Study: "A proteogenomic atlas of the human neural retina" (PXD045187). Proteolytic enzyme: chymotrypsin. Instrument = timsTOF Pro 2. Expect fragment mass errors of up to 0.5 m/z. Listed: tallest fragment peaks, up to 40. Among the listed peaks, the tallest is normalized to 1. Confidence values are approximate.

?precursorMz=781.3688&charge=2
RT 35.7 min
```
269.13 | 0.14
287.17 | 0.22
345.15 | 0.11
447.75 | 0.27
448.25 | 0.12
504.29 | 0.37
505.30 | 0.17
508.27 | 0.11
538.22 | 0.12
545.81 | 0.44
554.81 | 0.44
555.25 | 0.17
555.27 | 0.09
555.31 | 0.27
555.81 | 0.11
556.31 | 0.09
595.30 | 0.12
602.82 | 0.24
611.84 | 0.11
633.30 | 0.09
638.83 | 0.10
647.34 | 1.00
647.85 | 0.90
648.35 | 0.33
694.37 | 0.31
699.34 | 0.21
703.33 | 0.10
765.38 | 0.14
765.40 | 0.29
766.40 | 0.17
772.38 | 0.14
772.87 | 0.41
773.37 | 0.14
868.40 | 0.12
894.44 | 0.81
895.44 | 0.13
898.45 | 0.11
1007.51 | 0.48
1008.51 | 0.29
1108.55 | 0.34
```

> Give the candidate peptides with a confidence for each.
1) HEQLSVAEITNACF - 99%

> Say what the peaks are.
b12++ = 647.34 | b8 = 894.44 | b9 = 1007.51 | b10++ = 554.81 | b9++ = 504.29 | b10 = 1108.55 | b6 = 694.37 | b7 = 765.40 | b9 isotope = 1008.51 | b8++ = 447.75 | y5 = 555.31 | b7 isotope = 766.40 | prec-H2O++ = 772.38 | y2 = 269.13 | b8 isotope = 895.44 | y8 = 868.40 | b5 = 595.30 | y5-NH3 = 538.22 | b11++ = 611.84 | b4 = 508.27

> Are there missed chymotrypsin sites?
The peptide has 1, after L4.

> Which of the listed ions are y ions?
y2, y5 and y8.